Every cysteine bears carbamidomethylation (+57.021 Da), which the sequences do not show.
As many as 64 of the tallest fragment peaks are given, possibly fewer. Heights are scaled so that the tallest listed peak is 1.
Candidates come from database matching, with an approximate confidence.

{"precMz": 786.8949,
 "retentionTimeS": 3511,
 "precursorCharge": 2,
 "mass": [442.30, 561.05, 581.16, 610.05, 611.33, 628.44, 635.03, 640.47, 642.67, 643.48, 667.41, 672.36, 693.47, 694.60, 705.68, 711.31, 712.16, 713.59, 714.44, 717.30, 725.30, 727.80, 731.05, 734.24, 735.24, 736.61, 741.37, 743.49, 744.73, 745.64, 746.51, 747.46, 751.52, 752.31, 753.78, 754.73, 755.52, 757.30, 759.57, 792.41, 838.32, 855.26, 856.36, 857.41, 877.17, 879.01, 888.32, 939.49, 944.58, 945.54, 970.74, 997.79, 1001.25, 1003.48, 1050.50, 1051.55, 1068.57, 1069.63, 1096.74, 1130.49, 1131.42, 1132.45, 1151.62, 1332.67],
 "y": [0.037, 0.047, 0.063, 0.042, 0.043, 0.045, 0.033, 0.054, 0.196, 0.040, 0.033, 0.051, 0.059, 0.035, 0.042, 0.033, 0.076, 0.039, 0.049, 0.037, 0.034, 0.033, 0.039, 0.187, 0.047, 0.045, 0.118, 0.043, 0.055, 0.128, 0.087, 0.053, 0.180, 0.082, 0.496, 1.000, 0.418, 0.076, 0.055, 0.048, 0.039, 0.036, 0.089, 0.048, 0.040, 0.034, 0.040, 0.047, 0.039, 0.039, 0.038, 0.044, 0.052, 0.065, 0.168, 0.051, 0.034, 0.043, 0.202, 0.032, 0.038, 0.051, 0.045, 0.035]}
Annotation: 611.33 is b5-NH3+, 628.44 is b5+, 717.30 is y6+, 757.30 is b6+, 838.32 is b7-H2O+, 856.36 is b7+, 857.41 is b7+ isotope, 945.54 is y8+, 1003.48 is b8+
Ranking:
1) M[Oxidation]R[Label:13C(6)15N(4)]QGEEVFQSLSK[Label:13C(6)15N(2)] (more likely than not, 80%)
Precursor neutral mass: 1571.775 Da

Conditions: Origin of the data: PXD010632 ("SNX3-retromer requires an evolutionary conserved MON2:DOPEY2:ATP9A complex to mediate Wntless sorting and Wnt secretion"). The sample was sourced from Homo sapiens. Experimental condition: strain: RPE-1; material: cell lysate; extract: GFP nanotrap immunoprecipitation; silac channels: GFP (light), GFP-SNX3 (medium), GFP-SNX12 (heavy). The protease used was trypsin. Run on LTQ Orbitrap Velos, fragmented with CID. Fragment masses are of low resolution, good to about 0.5 m/z.